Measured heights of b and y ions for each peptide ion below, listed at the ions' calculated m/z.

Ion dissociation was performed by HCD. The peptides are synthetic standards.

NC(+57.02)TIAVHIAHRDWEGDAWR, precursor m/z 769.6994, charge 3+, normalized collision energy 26
175.119	11	y1
275.081	38	b2
376.129	18	b3
432.235	23	y3
489.213	7	b4
560.250	6	b5
604.284	9	y5
664.300	13	y10 2+
699.819	27	y11 2+
756.361	16	y12 2+
824.890	53	y13 2+
874.424	39	y14 2+
909.943	99	y15 2+
919.406	7	y7
938.431	9	b16 2+
966.485	52	y16 2+
1017.009	100	y17 2+

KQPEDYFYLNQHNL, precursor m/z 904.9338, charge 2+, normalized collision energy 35
132.102	1	y1
246.145	16	y2
257.161	76	b2
383.204	100	y3
483.256	3	b4
511.262	11	y4
598.283	7	b5
625.305	44	y5
738.389	30	y6
901.453	32	y7
908.415	10	b7
1048.521	12	y8
1071.478	7	b8
1211.584	7	y9
1298.605	3	b10
1552.707	5	y12

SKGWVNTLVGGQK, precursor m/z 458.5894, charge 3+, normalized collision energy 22
147.113	1	y1
216.134	1	b2
244.645	2	y5 2+
301.187	1	y6 2+
387.201	3	b7 2+
389.214	11	y4
458.267	100	y9 2+
459.235	17	b4
488.283	20	y5
558.303	2	b5
601.367	2	y6
614.328	1	b12 2+
672.346	3	b6
702.414	1	y7
773.394	5	b7
886.478	2	b8

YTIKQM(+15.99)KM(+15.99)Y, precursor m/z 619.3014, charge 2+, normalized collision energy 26
182.081	8	y1
265.118	50	b2
329.117	47	y2
430.704	10	y6 2+
455.247	28	b7 2+
457.212	13	y3
487.246	40	y7 2+
528.764	67	b8 2+
537.770	74	y8 2+
604.247	14	y4
634.356	9	b5
732.305	21	y5
781.391	17	b6
860.400	37	y6
909.486	100	b7
973.485	36	y7
1074.532	12	y8

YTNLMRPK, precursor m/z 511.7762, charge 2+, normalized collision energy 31
147.113	2	y1
244.166	10	y2
265.118	23	b2
379.161	10	b3
379.721	11	y6 2+
400.267	11	y3
430.245	21	y7 2+
492.245	3	b4
531.307	48	y4
644.391	32	y5
758.434	100	y6
779.387	8	b6
859.482	39	y7

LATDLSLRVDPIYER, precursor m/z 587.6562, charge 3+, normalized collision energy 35
175.119	54	y1
185.128	77	b2
234.116	1	y3 2+
286.176	5	b3
304.162	5	y2
339.184	5	y5 2+
396.698	1	y6 2+
401.203	4	b4
467.225	11	y3
485.290	1	b9 2+
514.287	1	b5
524.283	3	y8 2+
580.309	3	y4
580.825	7	y9 2+
601.319	1	b6
624.341	29	y10 2+
677.362	100	y5
680.883	58	y11 2+
729.404	1	b13 2+
738.396	24	y12 2+
788.920	73	y13 2+
792.389	3	y6
793.925	7	b14 2+
824.439	40	y14 2+
870.504	1	b8
891.457	4	y7
1084.600	1	b10

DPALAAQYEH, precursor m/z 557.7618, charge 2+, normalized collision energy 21
156.077	8	y1
213.087	15	b2
284.124	68	b3
285.119	7	y2
359.661	1	y6 2+
397.208	51	b4
416.203	1	y7 2+
448.183	9	y3
451.722	5	y8 2+
468.245	35	b5
500.248	13	y9 2+
539.282	11	b6
576.241	12	y4
647.278	48	y5
667.341	5	b7
718.315	100	y6
830.404	2	b8
831.400	32	y7
902.437	13	y8
959.447	3	b9

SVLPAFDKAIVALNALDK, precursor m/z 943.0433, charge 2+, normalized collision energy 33
147.113	16	y1
187.108	65	b2
262.140	30	y2
300.192	15	b3
375.224	18	y3
397.245	6	b4
446.261	14	y4
560.304	22	y5
571.334	3	b11 2+
578.358	3	y11 2+
606.853	6	b12 2+
615.350	5	b6
673.388	16	y6
709.406	9	y13 2+
720.417	4	b14 2+
744.425	41	y7
744.925	5	y14 2+
755.935	4	b15 2+
793.451	100	y15 2+
843.493	40	y8
849.993	22	y16 2+
858.472	3	b8
929.509	12	b9
956.578	29	y9
1027.615	44	y10
1042.593	8	b10
1141.662	8	b11
1155.710	21	y11
1212.699	7	b12
1270.737	21	y12
1325.783	5	b13
1417.805	10	y13
1488.842	8	y14
1510.863	2	b15
1585.895	41	y15
1698.979	2	y16
1738.974	2	b17

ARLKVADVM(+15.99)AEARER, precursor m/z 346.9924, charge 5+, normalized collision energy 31
175.119	27	y1
228.146	23	b2
230.635	1	y3 2+
235.166	1	b4 2+
266.154	52	y4 2+
284.700	9	b5 2+
304.162	8	y2
320.219	8	b6 2+
330.675	19	y5 2+
334.192	5	b9 3+
341.230	10	b3
366.193	100	y6 2+
377.732	31	b7 2+
427.266	13	b8 2+
439.711	19	y7 2+
469.325	23	b4
531.300	2	y4
568.393	6	b5
639.430	8	b6
754.457	8	b7

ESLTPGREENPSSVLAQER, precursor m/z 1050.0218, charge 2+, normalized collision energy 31
175.119	49	y1
217.082	7	b2
304.162	7	y2
330.166	6	b3
431.214	12	b4
432.220	6	y3
616.341	10	y5
715.410	5	y6
741.389	9	b7
802.442	4	y7
834.919	36	y15 2+
870.432	10	b8
885.442	15	y16 2+
889.474	3	y8
941.984	11	y17 2+
985.500	100	y18 2+
986.527	44	y9
999.474	27	b9
1100.569	39	y10
1113.517	21	b10
1229.612	12	y11
1297.602	4	b12
1358.655	13	y12
1384.634	4	b13
1483.702	9	b14
1596.786	10	b15
1667.823	6	b16
1668.830	6	y15
1924.925	21	b18

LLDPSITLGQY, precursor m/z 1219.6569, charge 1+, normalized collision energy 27
227.175	1	b2
310.140	5	y2
342.202	9	b3
367.161	11	y3
439.255	2	b4
480.245	6	y4
526.287	18	b5
581.293	54	y5
639.371	72	b6
694.377	14	y6
740.419	93	b7
781.409	2	y7
853.503	100	b8
878.462	91	y8
910.524	36	b9
993.489	22	y9
1038.583	59	b10
1106.573	1	y10